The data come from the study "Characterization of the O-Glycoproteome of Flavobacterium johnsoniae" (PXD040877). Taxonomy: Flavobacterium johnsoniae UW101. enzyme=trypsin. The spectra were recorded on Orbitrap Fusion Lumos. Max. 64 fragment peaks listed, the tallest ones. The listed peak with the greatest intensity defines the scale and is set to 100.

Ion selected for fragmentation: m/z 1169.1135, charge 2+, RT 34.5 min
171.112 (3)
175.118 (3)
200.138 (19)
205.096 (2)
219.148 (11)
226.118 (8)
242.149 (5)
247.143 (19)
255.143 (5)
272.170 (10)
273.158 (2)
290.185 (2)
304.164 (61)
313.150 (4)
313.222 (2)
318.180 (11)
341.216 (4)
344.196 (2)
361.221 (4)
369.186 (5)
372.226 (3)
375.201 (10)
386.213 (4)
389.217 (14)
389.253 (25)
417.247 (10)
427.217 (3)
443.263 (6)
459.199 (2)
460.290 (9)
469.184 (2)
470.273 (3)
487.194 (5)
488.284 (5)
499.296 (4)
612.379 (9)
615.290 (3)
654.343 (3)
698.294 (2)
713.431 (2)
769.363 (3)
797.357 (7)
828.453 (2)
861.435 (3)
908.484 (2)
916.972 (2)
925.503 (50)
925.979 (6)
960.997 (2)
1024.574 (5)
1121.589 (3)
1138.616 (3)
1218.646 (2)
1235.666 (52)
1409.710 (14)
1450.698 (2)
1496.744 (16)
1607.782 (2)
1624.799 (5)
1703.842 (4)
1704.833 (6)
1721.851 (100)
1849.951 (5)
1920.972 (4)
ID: VFGIAKPQSC[+71.0371]PNVPSEILNPR
Confidence: 90%
Modifications: propionamide on C10 | Formula: C104H169N29O30S | Cleavages seen: 18 of 20 | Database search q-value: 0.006 | Protein: Phosphoenolpyruvate carboxykinase (ATP) (pckA, A5FK68) | Species: Flavobacterium johnsoniae | Measured neutral mass: 2336.212 Da | Order not shown by the fragments: V1-F2, S15-E16
Fragment ions:
171.112 (3) internal GI
175.118 (3) y1
200.138 (19) internal AK
205.096 (2) internal FG
219.148 (11) a2
226.118 (8) internal PQ
242.149 (5) internal GIA
247.143 (19) b2
255.143 (5) y2-NH3
272.170 (10) y2
273.158 (2) none
290.185 (2) none
304.164 (61) b3
313.150 (4) internal PQS
313.222 (2) internal IAK
318.180 (11) internal FGI
341.216 (4) internal ILN
344.196 (2) none
361.221 (4) none
369.186 (5) y3-NH3
372.226 (3) none
375.201 (10) none
386.213 (4) y3
389.217 (14) internal FGIA
389.253 (25) a4
417.247 (10) b4
427.217 (3) internal PSEI
443.263 (6) none
459.199 (2) none
460.290 (9) a5
469.184 (2) none
470.273 (3) b5-H2O
487.194 (5) internal PQSC[+71.0371]
488.284 (5) b5
499.296 (4) y4
612.379 (9) y5
615.290 (3) none
654.343 (3) internal PSEILN
698.294 (2) internal PQSC[+71.0371]PN
713.431 (2) b7
769.363 (3) none
797.357 (7) none
828.453 (2) y7
861.435 (3) y15++
908.484 (2) y8-NH3
916.972 (2) y16-NH3++
925.503 (50) y8
925.979 (6) none
960.997 (2) y17++
1024.574 (5) y9
1121.589 (3) y10-NH3
1138.616 (3) y10
1218.646 (2) y11-NH3
1235.666 (52) y11
1409.710 (14) y12
1450.698 (2) none
1496.744 (16) y13
1607.782 (2) y14-NH3
1624.799 (5) y14
1703.842 (4) y15-H2O
1704.833 (6) y15-NH3
1721.851 (100) y15
1849.951 (5) y16
1920.972 (4) y17